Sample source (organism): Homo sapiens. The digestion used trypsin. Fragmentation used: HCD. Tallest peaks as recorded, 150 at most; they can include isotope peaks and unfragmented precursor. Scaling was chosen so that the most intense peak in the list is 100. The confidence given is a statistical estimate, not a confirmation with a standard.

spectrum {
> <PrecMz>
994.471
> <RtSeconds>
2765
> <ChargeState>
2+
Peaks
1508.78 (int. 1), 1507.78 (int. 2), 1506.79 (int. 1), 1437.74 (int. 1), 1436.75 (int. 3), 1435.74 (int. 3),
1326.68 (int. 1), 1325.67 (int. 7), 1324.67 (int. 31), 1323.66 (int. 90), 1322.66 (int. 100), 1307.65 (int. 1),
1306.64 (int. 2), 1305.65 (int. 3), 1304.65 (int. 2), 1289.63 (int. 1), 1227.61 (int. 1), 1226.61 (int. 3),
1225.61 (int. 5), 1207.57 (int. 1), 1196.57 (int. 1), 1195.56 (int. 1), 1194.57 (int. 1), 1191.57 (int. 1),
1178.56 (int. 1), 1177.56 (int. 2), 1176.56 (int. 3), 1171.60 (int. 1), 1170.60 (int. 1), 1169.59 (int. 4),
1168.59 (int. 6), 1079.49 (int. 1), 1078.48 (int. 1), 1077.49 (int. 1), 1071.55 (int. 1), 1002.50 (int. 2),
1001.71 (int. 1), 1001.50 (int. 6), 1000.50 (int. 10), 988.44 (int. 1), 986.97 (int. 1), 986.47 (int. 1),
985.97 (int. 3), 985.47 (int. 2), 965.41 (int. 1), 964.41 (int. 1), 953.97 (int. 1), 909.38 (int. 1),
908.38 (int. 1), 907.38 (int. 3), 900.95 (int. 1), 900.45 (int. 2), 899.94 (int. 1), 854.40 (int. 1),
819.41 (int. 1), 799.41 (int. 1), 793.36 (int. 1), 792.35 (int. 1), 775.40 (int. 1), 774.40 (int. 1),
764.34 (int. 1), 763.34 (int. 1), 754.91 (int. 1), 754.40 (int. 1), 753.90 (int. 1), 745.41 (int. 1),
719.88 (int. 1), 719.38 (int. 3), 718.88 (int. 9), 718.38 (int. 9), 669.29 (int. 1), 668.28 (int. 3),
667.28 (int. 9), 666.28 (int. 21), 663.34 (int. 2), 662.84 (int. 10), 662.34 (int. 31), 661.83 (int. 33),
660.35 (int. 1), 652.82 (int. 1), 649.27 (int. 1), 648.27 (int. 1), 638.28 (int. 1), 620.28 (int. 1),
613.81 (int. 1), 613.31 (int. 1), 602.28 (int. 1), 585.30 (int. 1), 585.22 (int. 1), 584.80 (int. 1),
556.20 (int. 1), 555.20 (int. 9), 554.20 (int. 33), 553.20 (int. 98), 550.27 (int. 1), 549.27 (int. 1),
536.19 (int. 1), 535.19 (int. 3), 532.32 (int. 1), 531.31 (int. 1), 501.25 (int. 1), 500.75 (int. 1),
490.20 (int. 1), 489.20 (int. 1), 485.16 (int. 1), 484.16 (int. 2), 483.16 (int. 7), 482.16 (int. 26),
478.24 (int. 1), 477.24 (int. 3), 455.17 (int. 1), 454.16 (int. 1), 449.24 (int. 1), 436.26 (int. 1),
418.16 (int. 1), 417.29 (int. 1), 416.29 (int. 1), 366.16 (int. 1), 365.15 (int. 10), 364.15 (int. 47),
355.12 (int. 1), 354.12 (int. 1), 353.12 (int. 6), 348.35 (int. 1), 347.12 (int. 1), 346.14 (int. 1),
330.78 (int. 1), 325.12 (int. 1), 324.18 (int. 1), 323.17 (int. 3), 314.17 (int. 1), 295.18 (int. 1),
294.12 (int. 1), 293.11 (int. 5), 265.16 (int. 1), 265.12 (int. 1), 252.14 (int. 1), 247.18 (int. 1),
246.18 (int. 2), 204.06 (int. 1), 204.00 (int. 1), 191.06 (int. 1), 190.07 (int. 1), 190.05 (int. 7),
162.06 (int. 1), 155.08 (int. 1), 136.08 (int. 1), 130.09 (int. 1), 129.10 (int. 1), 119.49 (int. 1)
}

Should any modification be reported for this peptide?
Yes; acetylation on the N-terminus and oxidation on M1.

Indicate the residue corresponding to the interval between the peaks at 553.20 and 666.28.
The distance between the peaks is 113.08, which fits the residue mass of leucine or isoleucine (L/I), 113.08.

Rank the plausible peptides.
(ac)-M(ox)YEALPGPAPENEDGLVK
Reliability: 99%
Other contenders: n/a

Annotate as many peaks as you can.
y1-H2O+ 129.10, y1-NH3+ 130.09, immonium Y 136.08, internal PG 155.08, a1+ 162.06, b1+ 190.05, b1+ 13C 191.06, y2+ 246.18, y2+ 13C 247.18, internal PGP 252.14, internal YE-CO 265.12, internal YE 293.11, internal YE 13C 294.12, internal EAL 314.17, internal PGPA 323.17, internal PGPA 13C 324.18, a2+ 325.12, internal YEA-H2O 346.14, b2+ 353.12, b2+ 13C 354.12, internal YEA 364.15, internal YEA 13C 365.15, internal YEA 13C2 366.16, y4+ 416.29, y4+ 13C 417.29, b3-CH4SO+ 418.16, a3+ 454.16, a3+ 13C 455.17, internal YEAL 477.24, internal YEAL 13C 478.24, b3+ 482.16, b3+ 13C 483.16, b4-CH4SO+ 489.20, b4-CH4SO+ 13C 490.20, y9++ 500.75, y9++ 13C 501.25, y5+ 531.31, y5+ 13C 532.32, b4-H2O+ 535.19, b4-H2O+ 13C 536.19, internal PGPAPE 549.27, internal PGPAPE 13C 550.27, b4+ 553.20, b4+ 13C 554.20, b4+ 13C2 555.20, b4+ 13C3 556.20, y11++ 584.80, internal PENED 585.22, y11++ 13C 585.30, b5-CH4SO+ 602.28, y12++ 613.31, y12++ 13C 613.81, a5+ 638.28, b5-H2O+ 648.27, b5-H2O+ 13C 649.27, y13-H2O++ 652.82, y6+ 660.35, y13++ 661.83, y13++ 13C 662.34, y13++ 13C2 662.84, y13++ 13C3 663.34, b5+ 666.28, b5+ 13C 667.28, b5+ 13C2 668.28, b5+ 13C3 669.29, y14++ 718.38, y14++ 13C 718.88, y14++ 13C2 719.38, y14++ 13C3 719.88, y15++ 753.90, b6+ 763.34, b6+ 13C 764.34, y7+ 774.40, y7+ 13C 775.40, parent-H2O++ 985.47, parent-H2O++ 13C 985.97, parent-H2O++ 13C2 986.47, parent-H2O++ 13C3 986.97, b9+ 988.44, y9+ 1000.50, y9+ 13C 1001.50, y9+ 13C2 1002.50, y11+ 1168.59, y11+ 13C 1169.59, y11+ 13C2 1170.60, y11+ 13C3 1171.60, y12+ 1225.61, y12+ 13C 1226.61, y12+ 13C2 1227.61, y13-H2O+ 1304.65, y13-H2O+ 13C 1305.65, y13-H2O+ 13C2 1306.64, y13-H2O+ 13C3 1307.65, y13+ 1322.66, y13+ 13C 1323.66, y13+ 13C2 1324.67, y13+ 13C3 1325.67, y14+ 1435.74, y14+ 13C 1436.75, y15+ 1506.79, y15+ 13C 1507.78, y15+ 13C2 1508.78

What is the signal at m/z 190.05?
The ion at m/z 190.05 is b1+, corresponding to the first residue (M), charge 1+.

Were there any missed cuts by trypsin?
No site was missed.

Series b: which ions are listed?
b1, b2, b3, b4, b5, b6 and b9.